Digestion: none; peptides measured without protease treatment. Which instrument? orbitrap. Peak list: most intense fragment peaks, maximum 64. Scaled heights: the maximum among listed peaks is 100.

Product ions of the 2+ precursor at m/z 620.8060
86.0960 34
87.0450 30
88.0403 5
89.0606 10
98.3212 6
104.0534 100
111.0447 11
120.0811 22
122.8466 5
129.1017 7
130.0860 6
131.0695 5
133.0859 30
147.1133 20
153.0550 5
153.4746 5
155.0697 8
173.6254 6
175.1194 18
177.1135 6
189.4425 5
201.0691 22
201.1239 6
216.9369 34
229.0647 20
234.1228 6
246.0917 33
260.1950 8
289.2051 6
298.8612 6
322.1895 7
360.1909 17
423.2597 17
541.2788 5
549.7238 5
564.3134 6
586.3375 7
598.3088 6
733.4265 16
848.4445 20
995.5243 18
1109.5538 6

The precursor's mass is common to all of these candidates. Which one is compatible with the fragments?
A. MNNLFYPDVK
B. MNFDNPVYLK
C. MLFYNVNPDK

B - MNFDNPVYLK. Matched ions (b and y): 4 for A, 8 for B and 2 for C.

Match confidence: 0.99
Explained peaks: 147.1133 = y1; 260.1950 = y2; 423.2597 = y3; 733.4265 = y6; 848.4445 = y7; 995.5243 = y8; 1109.5538 = y9; 246.0917 = b2; 129.1017 = y1-H2O; 130.0860 = y1-NH3; 229.0647 = b2-NH3; 360.1909 = internal-PVY; 86.0960 = L/I immonium; 88.0403 = D immonium; 104.0534 = M immonium; 120.0811 = F immonium